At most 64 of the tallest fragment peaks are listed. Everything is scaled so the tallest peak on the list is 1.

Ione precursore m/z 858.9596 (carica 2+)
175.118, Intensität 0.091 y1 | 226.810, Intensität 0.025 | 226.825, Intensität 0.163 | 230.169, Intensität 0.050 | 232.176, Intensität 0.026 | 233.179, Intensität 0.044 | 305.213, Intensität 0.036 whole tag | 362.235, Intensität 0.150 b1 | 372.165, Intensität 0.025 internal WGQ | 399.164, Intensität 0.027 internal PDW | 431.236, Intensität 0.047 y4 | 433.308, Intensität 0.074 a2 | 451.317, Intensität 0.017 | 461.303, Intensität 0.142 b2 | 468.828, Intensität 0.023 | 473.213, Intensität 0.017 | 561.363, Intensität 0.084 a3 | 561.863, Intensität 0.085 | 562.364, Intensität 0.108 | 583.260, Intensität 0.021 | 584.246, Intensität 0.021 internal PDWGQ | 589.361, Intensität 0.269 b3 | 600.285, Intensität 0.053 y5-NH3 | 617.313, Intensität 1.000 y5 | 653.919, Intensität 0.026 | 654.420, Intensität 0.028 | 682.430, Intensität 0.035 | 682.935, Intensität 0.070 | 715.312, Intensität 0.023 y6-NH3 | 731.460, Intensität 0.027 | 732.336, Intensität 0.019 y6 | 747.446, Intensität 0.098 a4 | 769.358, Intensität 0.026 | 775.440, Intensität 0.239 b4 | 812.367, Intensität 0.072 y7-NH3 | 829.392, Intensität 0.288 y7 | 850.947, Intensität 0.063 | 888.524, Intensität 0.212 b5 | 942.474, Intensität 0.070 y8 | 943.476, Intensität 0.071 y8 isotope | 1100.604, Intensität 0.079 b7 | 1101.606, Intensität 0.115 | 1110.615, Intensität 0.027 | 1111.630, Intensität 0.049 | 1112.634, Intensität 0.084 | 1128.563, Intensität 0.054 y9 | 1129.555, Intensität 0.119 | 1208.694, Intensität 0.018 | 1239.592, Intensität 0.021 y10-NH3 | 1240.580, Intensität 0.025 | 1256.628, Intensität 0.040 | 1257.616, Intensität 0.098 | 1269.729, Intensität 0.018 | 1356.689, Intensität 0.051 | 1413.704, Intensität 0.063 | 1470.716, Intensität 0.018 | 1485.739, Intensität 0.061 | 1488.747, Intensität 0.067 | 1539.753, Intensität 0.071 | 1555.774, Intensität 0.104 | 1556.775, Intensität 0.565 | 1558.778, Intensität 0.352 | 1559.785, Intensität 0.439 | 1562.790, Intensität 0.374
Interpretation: (+304.21)-GVQWIPDWGQAR (confident)
Modifications: a TMTpro tag on the N-terminus | Precursor error: -1.3 ppm | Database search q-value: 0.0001 | Neutral mass: 1715.905 Da | Order not fixed by the main ion series: G9-A11

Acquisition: Proteins were digested with trypsin. Spectrometer: Orbitrap Fusion Lumos.